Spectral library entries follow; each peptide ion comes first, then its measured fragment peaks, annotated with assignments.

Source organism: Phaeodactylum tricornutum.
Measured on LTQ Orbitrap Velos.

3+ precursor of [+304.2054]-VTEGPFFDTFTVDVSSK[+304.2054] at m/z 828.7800
201.184	140	?
219.194	244	?
221.194	93	?
226.119	203	?
231.113	97	?
316.150	120	int. TVD
332.160	170	?
346.139	95	?
404.278	261	b1
451.315	353	y1
468.259	90	?
538.347	395	y2
541.794	151	?
623.400	91	?
625.379	999	y3
634.368	182	b3
640.825	160	?
649.830	421	?
691.389	178	b4
714.359	148	?
724.447	355	y4
755.881	158	?
764.884	292	?
773.888	249	?
788.802	141	?
794.810	191	?
814.414	98	?
839.474	937	y5
935.510	637	b6
938.544	378	y6
1039.592	402	y7
1064.606	297	?
1082.580	262	b7
1186.652	105	y8
1197.606	488	b8
1280.638	206	b9-H2O
1298.655	373	b9
1392.723	97	?
1445.716	172	b10
1528.755	161	b11-H2O
Assignment confidence: 0.99

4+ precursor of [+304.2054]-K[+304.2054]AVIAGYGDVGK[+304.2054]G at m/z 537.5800
136.076	220	imm. Y
141.093	37	?
143.100	33	?
145.101	40	?
145.109	32	?
147.110	34	?
153.106	45	?
153.111	45	?
157.097	34	int. VG
161.111	45	?
187.108	35	?
201.183	76	?
203.184	52	?
219.194	130	?
221.194	73	?
305.204	47	?
305.215	47	intact tag
336.119	39	int. YGD
362.233	37	?
369.259	49	b1++
388.285	34	?
393.141	44	int. GYGD
404.775	83	b2++
416.037	39	?
440.314	53	?
451.316	110	?
454.311	270	b3++
464.177	36	?
490.327	51	y2-H2O
508.336	98	y2
510.853	249	b4++
546.372	178	b5++
565.359	496	y3
574.382	34	?
574.882	400	b6++
642.417	66	?
656.412	82	b7++
684.925	106	b8++
741.939	52	?
742.438	999	b9++
Assignment confidence: 0.99

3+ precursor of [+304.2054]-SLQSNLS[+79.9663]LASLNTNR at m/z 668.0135
129.103	146	?
136.076	139	?
173.128	74	?
175.119	146	y1
201.184	80	?
219.194	124	?
221.194	104	?
297.156	97	?
367.161	74	?
374.231	78	?
390.210	106	y3
392.242	97	b1
451.314	175	?
474.274	112	?
489.332	92	?
500.272	193	?
504.253	346	y4
505.325	308	b2
542.818	581	?
551.331	515	?
552.361	112	?
575.798	78	?
617.336	213	y5
618.376	122	?
624.007	104	?
629.679	258	?
633.385	344	b3
635.361	79	p-H3PO4+++
704.369	969	y6
720.418	186	b4
775.407	999	y7
834.460	366	b5
888.490	147	y8
957.513	243	y9-H3PO4
985.513	99	?
1016.566	451	b7-H3PO4
1070.597	123	y10-H3PO4
1084.472	77	?
1271.674	117	y12-H3PO4
1817.623	140	?
Assignment confidence: 0.99